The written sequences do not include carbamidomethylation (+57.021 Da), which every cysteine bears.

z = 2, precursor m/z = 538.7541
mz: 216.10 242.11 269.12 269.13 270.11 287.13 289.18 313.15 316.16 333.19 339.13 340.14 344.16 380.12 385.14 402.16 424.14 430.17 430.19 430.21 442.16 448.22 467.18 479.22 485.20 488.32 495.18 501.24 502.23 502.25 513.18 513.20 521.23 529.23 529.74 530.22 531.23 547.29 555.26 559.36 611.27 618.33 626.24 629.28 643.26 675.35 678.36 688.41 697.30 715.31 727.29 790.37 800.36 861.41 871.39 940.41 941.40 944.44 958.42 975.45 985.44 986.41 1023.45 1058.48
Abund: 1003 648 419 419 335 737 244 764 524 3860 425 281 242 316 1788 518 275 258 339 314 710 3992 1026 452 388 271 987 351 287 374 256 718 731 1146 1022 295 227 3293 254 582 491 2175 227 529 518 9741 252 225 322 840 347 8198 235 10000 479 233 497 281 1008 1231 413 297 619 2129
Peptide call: TNADGAVDWK
Certainty: secure
Close rivals: none
Calculated mass: 1075.4934 Da; Bond coverage: 8 of 9; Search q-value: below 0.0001; Source protein: Protease II PtrB (ptrB, A0A0H3C724); Location: 329-338; Observed mass: 1075.494 Da; Residues the ladder does not order: W9-K10
Peak annotations:
216.10	b2
269.12	b3-H2O
270.11	b3-NH3
287.13	b3
316.16	y2-NH3
333.19	y2
385.14	b4-NH3
402.16	b4
430.21	y3-H2O
442.16	b5-NH3
448.22	y3
479.22	y9-H2O++
513.20	b6-NH3
529.74	precursor-H2O++
530.22	b6
547.29	y4
611.27	b7-H2O
618.33	y5
629.28	b7
675.35	y6
727.29	b8-NH3
790.37	y7
861.41	y8
958.42	y9-NH3
975.45	y9

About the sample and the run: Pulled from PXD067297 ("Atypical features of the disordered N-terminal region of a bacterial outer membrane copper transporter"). The specimen is from Caulobacter vibrioides NA1000. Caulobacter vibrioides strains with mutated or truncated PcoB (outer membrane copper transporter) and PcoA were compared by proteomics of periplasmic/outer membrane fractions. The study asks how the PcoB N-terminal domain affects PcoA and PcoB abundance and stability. Proteolysis: trypsin. Instrument | timsTOF Pro.